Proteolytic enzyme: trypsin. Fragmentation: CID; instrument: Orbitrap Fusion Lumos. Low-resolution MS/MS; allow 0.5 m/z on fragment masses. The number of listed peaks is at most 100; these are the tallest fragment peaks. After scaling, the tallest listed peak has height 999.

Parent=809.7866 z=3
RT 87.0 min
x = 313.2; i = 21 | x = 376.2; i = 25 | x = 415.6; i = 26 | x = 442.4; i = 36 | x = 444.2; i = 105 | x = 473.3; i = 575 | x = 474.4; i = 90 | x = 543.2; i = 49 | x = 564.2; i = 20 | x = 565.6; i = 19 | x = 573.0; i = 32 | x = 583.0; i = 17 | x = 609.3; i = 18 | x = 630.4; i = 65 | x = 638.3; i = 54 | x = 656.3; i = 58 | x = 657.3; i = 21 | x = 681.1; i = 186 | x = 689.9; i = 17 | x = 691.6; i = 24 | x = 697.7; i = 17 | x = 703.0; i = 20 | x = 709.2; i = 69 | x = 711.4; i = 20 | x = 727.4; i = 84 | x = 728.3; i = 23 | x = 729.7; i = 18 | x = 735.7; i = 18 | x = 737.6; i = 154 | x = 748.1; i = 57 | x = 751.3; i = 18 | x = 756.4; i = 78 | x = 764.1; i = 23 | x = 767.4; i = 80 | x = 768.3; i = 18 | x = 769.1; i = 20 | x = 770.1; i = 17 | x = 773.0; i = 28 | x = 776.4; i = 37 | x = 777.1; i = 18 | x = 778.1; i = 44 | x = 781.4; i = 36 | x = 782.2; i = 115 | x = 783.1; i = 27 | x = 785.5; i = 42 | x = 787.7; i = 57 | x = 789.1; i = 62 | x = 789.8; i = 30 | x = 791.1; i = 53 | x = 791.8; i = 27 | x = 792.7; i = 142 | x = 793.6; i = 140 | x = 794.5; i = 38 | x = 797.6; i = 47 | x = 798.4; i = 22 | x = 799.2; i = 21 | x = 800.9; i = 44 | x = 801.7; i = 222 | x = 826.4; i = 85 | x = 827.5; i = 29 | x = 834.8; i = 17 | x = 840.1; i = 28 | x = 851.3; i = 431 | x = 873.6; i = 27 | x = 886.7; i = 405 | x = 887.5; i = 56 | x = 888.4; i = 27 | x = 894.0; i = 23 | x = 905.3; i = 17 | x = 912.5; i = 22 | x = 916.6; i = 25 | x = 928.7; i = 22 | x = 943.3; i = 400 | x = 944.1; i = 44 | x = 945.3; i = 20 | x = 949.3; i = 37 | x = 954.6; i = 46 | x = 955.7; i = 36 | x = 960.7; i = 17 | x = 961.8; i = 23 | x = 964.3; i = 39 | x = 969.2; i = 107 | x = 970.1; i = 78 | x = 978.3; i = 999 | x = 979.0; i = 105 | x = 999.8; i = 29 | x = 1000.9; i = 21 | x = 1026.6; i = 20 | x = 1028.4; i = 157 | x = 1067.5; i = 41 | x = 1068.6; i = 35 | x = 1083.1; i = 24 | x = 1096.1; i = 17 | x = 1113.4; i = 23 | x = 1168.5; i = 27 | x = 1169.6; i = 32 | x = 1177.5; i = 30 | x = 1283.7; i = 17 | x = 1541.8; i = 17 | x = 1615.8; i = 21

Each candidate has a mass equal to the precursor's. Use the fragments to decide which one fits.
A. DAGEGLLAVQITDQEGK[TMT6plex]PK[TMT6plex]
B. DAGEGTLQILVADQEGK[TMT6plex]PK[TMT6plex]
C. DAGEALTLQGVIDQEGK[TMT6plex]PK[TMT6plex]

A, sequence DAGEGLLAVQITDQEGK[TMT6plex]PK[TMT6plex]. Ion matches (b and y): 25 for A, 14 for B and 12 for C.

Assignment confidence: confident
Annotation: 376.2 (y1); 444.2 (y4(2+)); 473.3 (y2); 474.4 (y2+i); 543.2 (b6); 638.3 (b7-H2O); 656.3 (b7); 657.3 (b7+i); 681.1 (y8(2+)); 727.4 (b8); 728.3 (b8+i); 737.6 (y9(2+)); 792.7 (y10-H2O(2+)); 801.7 (y10(2+)); 826.4 (b9); 827.5 (b9+i); 851.3 (y11(2+)); 886.7 (y12(2+)); 943.3 (y13(2+)); 954.6 (b10); 969.2 (b17-H2O(2+)); 978.3 (b17(2+)); 1028.4 (y15(2+)); 1067.5 (b11); 1168.5 (b12); 1283.7 (b13)